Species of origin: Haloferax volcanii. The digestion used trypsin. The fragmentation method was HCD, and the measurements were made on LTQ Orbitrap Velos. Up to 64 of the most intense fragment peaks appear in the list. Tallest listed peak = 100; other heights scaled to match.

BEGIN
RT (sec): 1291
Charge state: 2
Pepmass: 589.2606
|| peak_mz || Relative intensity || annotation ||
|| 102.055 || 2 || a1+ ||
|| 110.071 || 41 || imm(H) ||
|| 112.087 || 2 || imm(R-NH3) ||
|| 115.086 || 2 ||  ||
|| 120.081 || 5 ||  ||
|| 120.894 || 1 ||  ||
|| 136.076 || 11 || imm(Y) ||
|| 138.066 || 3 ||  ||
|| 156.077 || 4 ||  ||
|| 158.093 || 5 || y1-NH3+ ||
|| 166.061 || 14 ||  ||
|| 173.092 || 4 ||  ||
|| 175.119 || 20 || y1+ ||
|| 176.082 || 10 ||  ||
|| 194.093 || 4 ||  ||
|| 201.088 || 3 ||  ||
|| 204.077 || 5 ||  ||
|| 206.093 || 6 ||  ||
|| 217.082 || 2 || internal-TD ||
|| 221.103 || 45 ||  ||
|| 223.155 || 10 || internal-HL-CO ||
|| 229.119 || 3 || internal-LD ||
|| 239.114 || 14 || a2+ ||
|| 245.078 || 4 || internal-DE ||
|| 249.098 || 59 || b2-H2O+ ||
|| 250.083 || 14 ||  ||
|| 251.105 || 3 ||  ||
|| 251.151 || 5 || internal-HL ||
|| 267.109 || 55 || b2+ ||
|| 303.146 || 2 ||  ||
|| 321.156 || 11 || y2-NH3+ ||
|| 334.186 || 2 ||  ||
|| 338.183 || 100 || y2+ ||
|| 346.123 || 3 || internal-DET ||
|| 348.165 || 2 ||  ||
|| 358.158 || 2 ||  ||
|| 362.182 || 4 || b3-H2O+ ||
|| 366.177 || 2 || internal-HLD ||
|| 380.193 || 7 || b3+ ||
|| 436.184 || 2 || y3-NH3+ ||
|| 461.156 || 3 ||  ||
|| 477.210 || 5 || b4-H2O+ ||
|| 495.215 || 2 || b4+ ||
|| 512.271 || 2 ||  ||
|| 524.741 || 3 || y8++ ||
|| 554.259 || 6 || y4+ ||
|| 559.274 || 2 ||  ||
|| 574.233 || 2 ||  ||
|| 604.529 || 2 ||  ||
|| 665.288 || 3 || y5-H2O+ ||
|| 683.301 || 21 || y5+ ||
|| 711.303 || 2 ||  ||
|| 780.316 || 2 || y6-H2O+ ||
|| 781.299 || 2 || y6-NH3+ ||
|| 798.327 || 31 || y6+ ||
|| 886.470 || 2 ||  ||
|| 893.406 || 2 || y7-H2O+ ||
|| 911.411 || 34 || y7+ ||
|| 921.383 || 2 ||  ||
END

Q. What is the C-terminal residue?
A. Arginine (R).

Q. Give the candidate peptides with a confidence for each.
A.
#1 EHLDETDYR, probability 0.99